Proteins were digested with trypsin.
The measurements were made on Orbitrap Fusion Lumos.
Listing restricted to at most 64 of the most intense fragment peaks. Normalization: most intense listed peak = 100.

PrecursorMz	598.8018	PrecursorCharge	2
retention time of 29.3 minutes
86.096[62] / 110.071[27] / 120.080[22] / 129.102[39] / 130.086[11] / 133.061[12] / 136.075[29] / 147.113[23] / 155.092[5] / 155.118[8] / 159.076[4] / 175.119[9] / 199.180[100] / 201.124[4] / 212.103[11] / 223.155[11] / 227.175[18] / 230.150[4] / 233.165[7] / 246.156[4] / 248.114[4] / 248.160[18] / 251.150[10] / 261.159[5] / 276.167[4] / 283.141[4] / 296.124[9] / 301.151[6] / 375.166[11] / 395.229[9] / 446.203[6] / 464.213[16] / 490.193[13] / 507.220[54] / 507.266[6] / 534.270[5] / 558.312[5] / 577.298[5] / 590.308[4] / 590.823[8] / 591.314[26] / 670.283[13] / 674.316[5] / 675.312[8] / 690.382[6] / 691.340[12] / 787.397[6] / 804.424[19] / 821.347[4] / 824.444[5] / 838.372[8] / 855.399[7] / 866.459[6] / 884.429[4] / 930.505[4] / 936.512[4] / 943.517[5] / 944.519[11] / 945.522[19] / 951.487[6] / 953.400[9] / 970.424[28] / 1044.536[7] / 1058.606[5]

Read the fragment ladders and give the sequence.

The 2+ precursor ion, m/z 598.8018, has neutral mass 1195.589 Da.

From a start of water plus a proton (19.018), the y ions read from the C-terminal end:
y1 133.061: +114.043 = N
y2 296.124: +163.063 = Y
y4 507.220: +211.096 = a gap that could be N + P
y5 670.283: +163.063 = Y
y7 855.399: +185.116 = a gap that could be G + K
y8 970.424: +115.025 = D
From the final y ion to the full peptide (MH+): 226.17 = perhaps L/I + L/I

b ladder from the N-terminus, baseline proton = 1.007:
b2 227.175: +226.168 = perhaps L/I + L/I
b 690.382: +463.207 = a stretch of undetermined residues

Reading, N- to C-terminus: {226.168}D{185.116}Y{211.096}YN (unresolved stretches are given as masses).

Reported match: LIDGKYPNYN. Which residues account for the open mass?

LI weighs 226.168, for the gap of 226.168.
GK weighs 185.116, for the gap of 185.116.
PN weighs 211.096, for the gap of 211.096.
Whole peptide: calculated 1195.587 Da, measured 1195.589.

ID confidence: very strong
Peak annotations: 199.180 a2+, 86.096 Imm-L/I, 507.220 y4+, 136.075 Imm-Y, 970.424 y8+, 227.175 b2+, 464.213 internal-DGKY, 670.283 y5+, 490.193 y4-NH3+, 133.061 y1+, 212.103 internal-PN, 375.166 internal-YPN, 296.124 y2+, 953.400 y8-NH3+, 838.372 y7-NH3+, 855.399 y7+, 301.151 internal-DGK, 690.382 b6+